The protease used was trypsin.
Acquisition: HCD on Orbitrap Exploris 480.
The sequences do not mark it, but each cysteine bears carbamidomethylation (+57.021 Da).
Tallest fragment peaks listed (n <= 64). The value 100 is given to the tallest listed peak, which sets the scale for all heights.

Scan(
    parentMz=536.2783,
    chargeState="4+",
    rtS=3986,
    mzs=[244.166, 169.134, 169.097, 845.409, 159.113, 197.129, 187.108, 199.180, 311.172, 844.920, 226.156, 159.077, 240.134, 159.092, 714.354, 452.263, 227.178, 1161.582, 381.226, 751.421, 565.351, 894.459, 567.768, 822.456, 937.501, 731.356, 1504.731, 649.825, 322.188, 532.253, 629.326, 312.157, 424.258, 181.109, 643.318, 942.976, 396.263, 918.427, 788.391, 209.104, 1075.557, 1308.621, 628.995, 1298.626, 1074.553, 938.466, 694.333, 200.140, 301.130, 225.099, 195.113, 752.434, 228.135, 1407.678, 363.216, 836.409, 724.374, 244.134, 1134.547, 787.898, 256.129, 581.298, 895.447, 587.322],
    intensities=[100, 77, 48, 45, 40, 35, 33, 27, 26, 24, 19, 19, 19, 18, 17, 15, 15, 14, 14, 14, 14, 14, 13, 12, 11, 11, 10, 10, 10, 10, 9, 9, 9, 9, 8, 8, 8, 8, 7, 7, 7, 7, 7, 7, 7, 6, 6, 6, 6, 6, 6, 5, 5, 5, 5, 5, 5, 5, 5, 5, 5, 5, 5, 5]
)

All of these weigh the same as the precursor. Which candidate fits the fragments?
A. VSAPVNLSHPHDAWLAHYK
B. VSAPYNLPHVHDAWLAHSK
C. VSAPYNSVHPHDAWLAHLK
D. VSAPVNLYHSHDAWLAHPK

D, i.e. VSAPVNLYHSHDAWLAHPK. b and y ions matched: 7 for A, 4 for B, 4 for C and 19 for D.

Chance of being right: 0.99
Marked peaks:
mz,ion
244.17,y2
381.23,y3
452.26,y4
565.35,y5
751.42,y6
822.46,y7
937.50,y8
1074.55,y9
1161.58,y10
581.30,y10++
1298.63,y11
649.83,y11++
731.36,y12++
787.90,y13++
844.92,y14++
894.46,y15++
942.98,y16++
629.00,y16+++
187.11,b2
226.16,y2-H2O
363.22,y3-H2O
836.41,y14-NH3++
169.10,b2-H2O
240.13,b3-H2O
159.11,a2
159.08,int. SA
169.13,int. PV-CO
181.11,int. AH-CO
197.13,int. PV
200.14,int. NL-CO
209.10,int. AH
225.10,int. HS
228.14,int. NL
256.13,int. SAP
301.13,int. YH
311.17,int. PVN
322.19,int. LAH
424.26,int. PVNL
587.32,int. PVNLY
724.37,int. PVNLYH
159.09,imm(W)
629.33,y16+++ M+1
1075.56,y9 M+1